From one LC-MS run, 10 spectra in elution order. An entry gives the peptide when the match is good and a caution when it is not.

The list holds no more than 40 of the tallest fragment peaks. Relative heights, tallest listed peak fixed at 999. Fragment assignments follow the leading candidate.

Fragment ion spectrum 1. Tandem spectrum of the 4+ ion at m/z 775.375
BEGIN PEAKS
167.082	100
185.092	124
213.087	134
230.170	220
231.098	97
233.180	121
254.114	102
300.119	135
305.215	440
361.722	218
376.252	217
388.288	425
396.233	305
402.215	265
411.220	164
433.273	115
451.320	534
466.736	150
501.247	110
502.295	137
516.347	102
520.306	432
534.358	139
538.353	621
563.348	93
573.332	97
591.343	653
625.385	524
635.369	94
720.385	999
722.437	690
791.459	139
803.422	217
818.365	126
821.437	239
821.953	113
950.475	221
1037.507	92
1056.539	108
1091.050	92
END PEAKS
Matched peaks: 451.320 [y1+ +K[+304.2071]]; 538.353 [y2+ +S]; 625.385 [y3+ +S]; 722.437 [y4+ +P]; 361.722 [y4++]; 376.252 [b1+ +[+304.2071]-A]; 433.273 [b2+ +G]; 520.306 [b3+ +S]; 591.343 [b4+ +A]; 720.385 [b5+ +E]; 821.437 [b6+ +T]; 950.475 [b7+ +E]; 1037.507 [b8+ +S]; 791.459 [y5-H3PO4+]; 396.233 [y5-H3PO4++]; 502.295 [b3-H2O+]; 573.332 [b4-H2O+]; 803.422 [b6-H2O+]; 1056.539 [b16-H3PO4++]; 563.348 [a4+]; 167.082 [int(PS-H2O)]; 185.092 [int(PS)]; 213.087 [int(ET-H2O)]; 231.098 [int(ET)]; 516.347 [int(TK[+304.2071]-H2O)]; 534.358 [int(TK[+304.2071])]; 305.215 [cleaved tag]
Match: [+304.2071]-AGSAETESATK[+304.2071]AS[+79.9663]TDNS[+79.9663]PSSK[+304.2071], probability 40%; alternatively [+304.2071]-AGSAETESATK[+304.2071]AST[+79.9663]DNS[+79.9663]PSSK[+304.2071], probability 30%; alternatively [+304.2071]-AGSAETESAT[+79.9663]K[+304.2071]ASTDNS[+79.9663]PSSK[+304.2071], probability 25%

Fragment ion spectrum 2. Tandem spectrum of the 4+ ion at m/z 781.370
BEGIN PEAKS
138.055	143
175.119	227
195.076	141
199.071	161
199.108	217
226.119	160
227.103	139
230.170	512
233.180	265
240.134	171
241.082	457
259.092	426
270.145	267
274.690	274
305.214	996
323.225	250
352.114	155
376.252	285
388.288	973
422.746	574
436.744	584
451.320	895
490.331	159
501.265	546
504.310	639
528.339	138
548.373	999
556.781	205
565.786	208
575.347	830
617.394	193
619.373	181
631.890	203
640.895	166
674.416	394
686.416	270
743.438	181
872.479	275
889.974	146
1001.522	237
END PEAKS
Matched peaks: 451.320 [y1+ +K[+304.2071]]; 548.373 [y2+ +P]; 274.690 [y2++]; 376.252 [b1+ +[+304.2071]-A]; 504.310 [b2+ +Q]; 575.347 [b3+ +A]; 674.416 [b4+ +V]; 617.394 [y3-H3PO4+]; 640.895 [y7-H3PO4++]; 743.438 [b5-H3PO4+]; 872.479 [b6-H3PO4+]; 1001.522 [b7-H3PO4+]; 619.373 [int(EGK[+304.2071])]; 305.214 [cleaved tag]
Match: [+304.2071]-AQAVS[+79.9663]EEEEEEEGK[+304.2071]SSS[+79.9663]PK[+304.2071], probability 90%

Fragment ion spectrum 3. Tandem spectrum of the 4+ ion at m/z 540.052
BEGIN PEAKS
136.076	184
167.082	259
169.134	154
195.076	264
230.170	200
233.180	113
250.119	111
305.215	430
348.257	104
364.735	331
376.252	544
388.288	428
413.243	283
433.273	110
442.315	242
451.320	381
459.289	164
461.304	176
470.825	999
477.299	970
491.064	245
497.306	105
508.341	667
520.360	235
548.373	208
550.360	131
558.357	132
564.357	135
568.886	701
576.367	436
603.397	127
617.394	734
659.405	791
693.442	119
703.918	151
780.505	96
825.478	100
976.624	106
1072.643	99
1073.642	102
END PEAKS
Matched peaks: 451.320 [y1+ +K[+304.2071]]; 508.341 [y2+ +G]; 470.825 [y3++ +K[+304.2071]]; 520.360 [y4++ +V]; 568.886 [y5++ +P]; 376.252 [b1+ +[+304.2071]-A]; 477.299 [b2+ +T]; 576.367 [b3+ +V]; 603.397 [y6-H3PO4++]; 459.289 [b2-H2O+]; 558.357 [b3-H2O+]; 659.405 [b4-H3PO4+]; 348.257 [a1+]; 548.373 [a3+]; 305.215 [cleaved tag]
Match: [+304.2071]-ATVT[+79.9663]PS[+79.9663]PVK[+304.2071]GK[+304.2071], probability 99%

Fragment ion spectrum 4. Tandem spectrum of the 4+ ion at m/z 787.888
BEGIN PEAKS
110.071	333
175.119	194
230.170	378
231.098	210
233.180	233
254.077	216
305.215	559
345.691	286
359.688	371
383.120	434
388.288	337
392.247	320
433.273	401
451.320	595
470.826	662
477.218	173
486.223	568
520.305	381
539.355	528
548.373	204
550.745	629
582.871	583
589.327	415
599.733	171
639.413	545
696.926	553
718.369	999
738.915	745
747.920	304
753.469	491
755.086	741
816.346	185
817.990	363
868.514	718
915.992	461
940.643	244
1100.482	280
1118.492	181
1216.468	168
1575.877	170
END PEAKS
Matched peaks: 451.320 [y1+ +K[+304.2071]]; 940.643 [y3+ +GK[+304.2071]]; 470.826 [y3++]; 539.355 [y4++ +H]; 582.871 [y5++ +S]; 639.413 [y6++ +L]; 696.926 [y7++ +D]; 753.469 [y8++ +L]; 817.990 [y9++ +E]; 868.514 [y10++ +T]; 392.247 [b1+ +[+304.2071]-S]; 520.305 [b2+ +Q]; 816.346 [b4+ +S[+79.9663]E]; 589.327 [b3-H3PO4+]; 718.369 [b4-H3PO4+]; 1216.468 [b8-H3PO4+]; 231.098 [int(TE)]; 110.071 [immonium H]; 305.215 [cleaved tag]
Match: [+304.2071]-SQS[+79.9663]ESS[+79.9663]DEVTELDLSHGK[+304.2071]K[+304.2071], probability 65%; alternatively [+304.2071]-SQS[+79.9663]ES[+79.9663]SDEVTELDLSHGK[+304.2071]K[+304.2071], probability 35%

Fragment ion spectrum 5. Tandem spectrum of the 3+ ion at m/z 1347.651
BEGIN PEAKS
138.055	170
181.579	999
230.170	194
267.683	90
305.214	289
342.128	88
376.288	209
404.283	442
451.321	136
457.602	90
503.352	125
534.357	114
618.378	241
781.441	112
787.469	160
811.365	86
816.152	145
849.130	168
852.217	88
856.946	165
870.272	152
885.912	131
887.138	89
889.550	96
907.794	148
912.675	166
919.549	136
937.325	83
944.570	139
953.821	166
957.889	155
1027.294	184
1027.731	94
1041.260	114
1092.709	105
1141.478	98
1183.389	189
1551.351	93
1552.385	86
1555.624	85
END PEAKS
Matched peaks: 451.321 [y1+ +K[+304.2071]]; 404.283 [b1+ +[+304.2071]-V]; 503.352 [b2+ +V]; 618.378 [b3+ +D]; 781.441 [b4+ +Y]; 376.288 [a1+]; 305.214 [cleaved tag]
Match: [+304.2071]-VVDYS[+79.9663]QFQESDDADEDYGRDSGPPTK[+304.2071]K[+304.2071], probability 40%; alternatively [+304.2071]-VVDYSQFQES[+79.9663]DDADEDYGRDSGPPTK[+304.2071]K[+304.2071], probability 5%

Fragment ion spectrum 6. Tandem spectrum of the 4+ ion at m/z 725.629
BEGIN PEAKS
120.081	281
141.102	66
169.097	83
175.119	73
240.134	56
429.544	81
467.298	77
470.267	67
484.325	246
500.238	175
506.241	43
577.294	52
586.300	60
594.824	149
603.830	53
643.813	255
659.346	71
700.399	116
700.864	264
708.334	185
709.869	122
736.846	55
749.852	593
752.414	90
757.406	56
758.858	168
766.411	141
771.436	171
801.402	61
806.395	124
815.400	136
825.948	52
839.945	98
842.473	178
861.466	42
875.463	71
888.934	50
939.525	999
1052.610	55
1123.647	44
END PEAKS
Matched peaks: 175.119 [y1+ +R]; 484.325 [y4+ +PVI]; 700.399 [y6+ +SE]; 771.436 [y7+ +A]; 842.473 [y8+ +A]; 939.525 [y9+ +P]; 470.267 [y9++]; 1052.610 [y10+ +L]; 1123.647 [y11+ +A]; 586.300 [b8++]; 643.813 [b9++ +D]; 429.544 [b9+++]; 708.334 [b10++ +E]; 758.858 [b11++ +T]; 506.241 [b11+++]; 815.400 [b12++ +L]; 888.934 [b13++ +F]; 467.298 [y4-NH3+]; 577.294 [b8-H2O++]; 594.824 [b9-H3PO4++]; 659.346 [b10-H3PO4++]; 709.869 [b11-H3PO4++]; 749.852 [b11-H2O++]; 766.411 [b12-H3PO4++]; 806.395 [b12-H2O++]; 839.945 [b13-H3PO4++]; 875.463 [b14-H3PO4++]; 141.102 [int(PA-CO)]; 169.097 [int(PA)]; 240.134 [int(PAA)]; 120.081 [immonium F]
Match: [+304.2071]-RRGSS[+79.9663]GSVDETLFALPAASEPVIR, probability 35%; alternatively [+304.2071]-RRGSSGS[+79.9663]VDETLFALPAASEPVIR, probability 35%; alternatively [+304.2071]-RRGS[+79.9663]SGSVDETLFALPAASEPVIR, probability 30%

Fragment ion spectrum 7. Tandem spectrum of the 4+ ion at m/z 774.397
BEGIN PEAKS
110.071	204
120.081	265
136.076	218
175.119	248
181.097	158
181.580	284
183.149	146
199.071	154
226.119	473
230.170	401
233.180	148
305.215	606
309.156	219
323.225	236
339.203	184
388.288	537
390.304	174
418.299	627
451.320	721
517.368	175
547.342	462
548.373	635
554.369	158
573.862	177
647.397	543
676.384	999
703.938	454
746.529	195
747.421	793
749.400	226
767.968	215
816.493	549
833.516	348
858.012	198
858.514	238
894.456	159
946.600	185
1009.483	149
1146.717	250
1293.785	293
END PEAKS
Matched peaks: 175.119 [y1+ +R]; 833.516 [y4+ +PEK[+304.2071]]; 946.600 [y5+ +L]; 1146.717 [y7+ +TV]; 573.862 [y7++]; 1293.785 [y8+ +F]; 647.397 [y8++]; 703.938 [y9++ +L]; 767.968 [y10++ +Q]; 816.493 [y11++ +P]; 418.299 [b1+ +[+304.2071]-I]; 547.342 [b2+ +E]; 676.384 [b3+ +E]; 747.421 [b4+ +A]; 894.456 [b5+ +M[+15.9949]]; 1009.483 [b6+ +D]; 858.012 [y12-H3PO4++]; 390.304 [a1+]; 226.119 [int(PQ)]; 339.203 [int(PQL)]; 120.081 [immonium F]; 305.215 [cleaved tag]; 858.514 [y12-H3PO4++ 13C]
Match: [+304.2071]-IEEAM[+15.9949]DGSET[+79.9663]PQLFTVLPEK[+304.2071]R, probability 95%

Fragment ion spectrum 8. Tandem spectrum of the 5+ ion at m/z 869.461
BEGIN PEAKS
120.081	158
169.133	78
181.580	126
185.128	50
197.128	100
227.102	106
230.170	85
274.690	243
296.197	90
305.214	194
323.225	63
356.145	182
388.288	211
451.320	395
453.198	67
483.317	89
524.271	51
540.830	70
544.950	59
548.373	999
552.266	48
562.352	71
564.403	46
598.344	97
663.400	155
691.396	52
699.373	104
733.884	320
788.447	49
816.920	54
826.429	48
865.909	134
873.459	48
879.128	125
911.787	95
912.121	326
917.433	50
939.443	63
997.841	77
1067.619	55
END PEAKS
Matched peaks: 451.320 [y1+ +K[+304.2071]]; 548.373 [y2+ +P]; 274.690 [y2++]; 663.400 [y3+ +D]; 483.317 [b3++ +[+304.2071]-K[+304.2071]LD]; 540.830 [b4++ +D]; 598.344 [b5++ +D]; 699.373 [b7++ +SD]; 911.787 [b15+++]; 733.884 [b8-H3PO4++]; 865.909 [b10-H2O++]; 939.443 [b11-H2O++]; 169.133 [int(PV-CO)]; 185.128 [int(LA)]; 197.128 [int(PV)]; 227.102 [int(PE)]; 296.197 [int(PVV)]; 356.145 [int(PEE)]; 453.198 [int(PEEP)]; 552.266 [int(PEEPV)]; 562.352 [int(EK[+304.2071])]; 691.396 [int(EEK[+304.2071])]; 788.447 [int(EEK[+304.2071]P)]; 120.081 [immonium F]; 305.214 [cleaved tag]
Match: [+304.2071]-K[+304.2071]LDDDSDS[+79.9663]PSFFEEK[+304.2071]PEEPVVLALDPK[+304.2071], probability 85%

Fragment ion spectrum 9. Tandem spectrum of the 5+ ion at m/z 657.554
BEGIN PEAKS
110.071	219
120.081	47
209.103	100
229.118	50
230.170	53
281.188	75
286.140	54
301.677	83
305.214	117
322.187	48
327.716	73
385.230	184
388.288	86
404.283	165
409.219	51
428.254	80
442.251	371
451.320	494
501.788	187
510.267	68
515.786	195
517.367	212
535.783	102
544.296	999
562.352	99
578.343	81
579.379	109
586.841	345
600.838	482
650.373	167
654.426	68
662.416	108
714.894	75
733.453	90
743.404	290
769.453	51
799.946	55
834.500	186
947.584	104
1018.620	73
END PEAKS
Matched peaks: 451.320 [y1+ +K[+304.2071]]; 579.379 [y2+ +Q]; 404.283 [b1+ +[+304.2071]-V]; 517.367 [b2+ +I]; 654.426 [b3+ +H]; 327.716 [b3++]; 769.453 [b4+ +D]; 385.230 [b4++]; 442.251 [b5++ +N]; 515.786 [b6++ +F]; 544.296 [b7++ +G]; 600.838 [b8++ +I]; 650.373 [b9++ +V]; 714.894 [b10++ +E]; 743.404 [b11++ +G]; 799.946 [b12++ +L]; 562.352 [y2-NH3+]; 662.416 [y3-H3PO4+]; 733.453 [y4-H3PO4+]; 834.500 [y5-H3PO4+]; 947.584 [y6-H3PO4+]; 1018.620 [y7-H3PO4+]; 578.343 [y8-H3PO4++]; 535.783 [b7-NH3++]; 209.103 [int(HA)]; 229.118 [int(VE)]; 286.140 [int(VEG)]; 322.187 [int(HAI)]; 409.219 [int(TVHA)]; 110.071 [immonium H]; 120.081 [immonium F]; 305.214 [cleaved tag]
Match: [+304.2071]-VIHDNFGIVEGLMTTVHAITAT[+79.9663]QK[+304.2071], probability 95%; alternatively [+304.2071]-VIHDNFGIVEGLMTTVHAIT[+79.9663]ATQK[+304.2071], probability 5%

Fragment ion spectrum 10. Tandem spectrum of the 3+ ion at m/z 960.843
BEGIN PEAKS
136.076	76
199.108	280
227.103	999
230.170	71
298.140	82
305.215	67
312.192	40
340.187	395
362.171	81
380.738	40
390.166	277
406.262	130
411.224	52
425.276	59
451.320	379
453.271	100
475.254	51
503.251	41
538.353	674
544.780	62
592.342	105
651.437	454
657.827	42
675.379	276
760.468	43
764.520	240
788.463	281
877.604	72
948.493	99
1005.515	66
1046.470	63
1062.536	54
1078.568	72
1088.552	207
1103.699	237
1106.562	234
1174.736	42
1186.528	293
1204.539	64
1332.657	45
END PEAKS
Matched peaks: 451.320 [y1+ +K[+304.2071]]; 538.353 [y2+ +S]; 651.437 [y3+ +L]; 764.520 [y4+ +I]; 877.604 [y5+ +I]; 1103.699 [y7+ +PE]; 1174.736 [y8+ +A]; 406.262 [b1+ +[+304.2071]-T]; 592.342 [b2+ +W]; 1046.470 [b5+ +T[+79.9663]LC[+57.0215]]; 1204.539 [b7+ +GT]; 675.379 [b3-H3PO4+]; 788.463 [b4-H3PO4+]; 948.493 [b5-H3PO4+]; 1005.515 [b6-H3PO4+]; 1106.562 [b7-H3PO4+]; 1186.528 [b7-H2O+]; 1332.657 [b9-H3PO4+]; 199.108 [int(TP)]; 227.103 [int(PE)]; 298.140 [int(APE)]; 340.187 [int(PEI)]; 390.166 [int(PEY)]; 411.224 [int(LAPE)]; 453.271 [int(PEII)]; 503.251 [int(PEYL)]; 136.076 [immonium Y]; 305.215 [cleaved tag]
Match: [+304.2071]-TWT[+79.9663]LC[+57.0215]GTPEYLAPEIILSK[+304.2071], probability 99%

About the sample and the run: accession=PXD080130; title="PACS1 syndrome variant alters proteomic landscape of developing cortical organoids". The sample was obtained from Homo sapiens. Recorded for this sample: material: cortical organoids. The proteins were cleaved with trypsin. Spectra were acquired by HCD fragmentation; the instrument was Orbitrap Fusion Lumos.